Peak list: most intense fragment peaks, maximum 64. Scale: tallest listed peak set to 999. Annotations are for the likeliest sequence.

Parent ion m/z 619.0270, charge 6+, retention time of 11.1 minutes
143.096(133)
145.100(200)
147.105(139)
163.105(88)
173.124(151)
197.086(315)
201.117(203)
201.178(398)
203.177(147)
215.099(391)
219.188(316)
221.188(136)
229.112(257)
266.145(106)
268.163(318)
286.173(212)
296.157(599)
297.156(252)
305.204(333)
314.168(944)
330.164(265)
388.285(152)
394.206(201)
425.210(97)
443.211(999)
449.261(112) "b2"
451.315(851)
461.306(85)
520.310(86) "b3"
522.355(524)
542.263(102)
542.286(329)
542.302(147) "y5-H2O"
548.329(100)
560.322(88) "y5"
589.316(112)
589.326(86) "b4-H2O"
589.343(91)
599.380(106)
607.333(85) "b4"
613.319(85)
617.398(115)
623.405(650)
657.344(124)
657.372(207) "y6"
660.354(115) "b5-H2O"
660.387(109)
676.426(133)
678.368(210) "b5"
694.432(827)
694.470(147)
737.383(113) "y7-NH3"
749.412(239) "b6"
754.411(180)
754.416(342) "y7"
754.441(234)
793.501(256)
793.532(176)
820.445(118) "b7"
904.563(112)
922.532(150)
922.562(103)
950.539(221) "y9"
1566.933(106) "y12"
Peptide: [iTRAQ8plex]-GSASAAAQQQK[iTRAQ8plex]PPAQLPSK[iTRAQ8plex]PVPPSQAVR
Conf.: 90%
PTMs: an iTRAQ 8-plex tag on the N-terminus, an iTRAQ 8-plex tag on K11 and an iTRAQ 8-plex tag on K19
Formula: C142[13C]21H274N47[15N]3O47
Mass error: -0.5 ppm
Matched intensity: 15%
Backbone bonds with an ion: 11 of 27
Protein match: Hyaluronan/mRNA-binding protein domain-containing protein (Ahy_B09g095376, A0A444XDN9)
Organism: Arachis hypogaea

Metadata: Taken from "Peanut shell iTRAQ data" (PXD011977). Source species: Arachis hypogaea. Sample details: run type: fraction series; material: shell; extract: high-pH reversed-phase peptide fraction; itraq channels: mixed treatment conditions. Digest: trypsin. Data were collected on TripleTOF 5600.